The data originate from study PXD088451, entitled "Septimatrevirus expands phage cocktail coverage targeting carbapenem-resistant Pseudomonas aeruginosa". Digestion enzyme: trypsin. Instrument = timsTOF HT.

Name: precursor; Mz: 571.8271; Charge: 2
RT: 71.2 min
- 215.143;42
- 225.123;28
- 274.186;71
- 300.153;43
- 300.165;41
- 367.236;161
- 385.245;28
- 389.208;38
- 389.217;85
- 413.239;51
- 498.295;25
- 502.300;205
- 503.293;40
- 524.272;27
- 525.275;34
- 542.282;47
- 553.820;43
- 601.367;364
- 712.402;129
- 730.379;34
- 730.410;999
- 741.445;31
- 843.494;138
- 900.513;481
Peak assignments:
- 274.19: y2
- 389.22: y3
- 502.30: y4
- 601.37: y5
- 730.41: y6
- 843.49: y7
- 900.51: y8
- 300.15: b3
- 413.24: b4
- 542.28: b5
- 712.40: y6-18
- 498.30: y9-18^2+
- 225.12: b2-18
- 524.27: b5-18
- 385.25: a4
Leading candidate: ELGIEVIDVR, probability 0.99
Mods: none; Chemical formula: C50H87N13O17; Calculated monoisotopic mass: 1141.6343 Da; Share of listed intensity explained: 85%; Backbone bonds with an ion: 7 of 9; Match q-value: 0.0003; Measured neutral mass: 1141.640 Da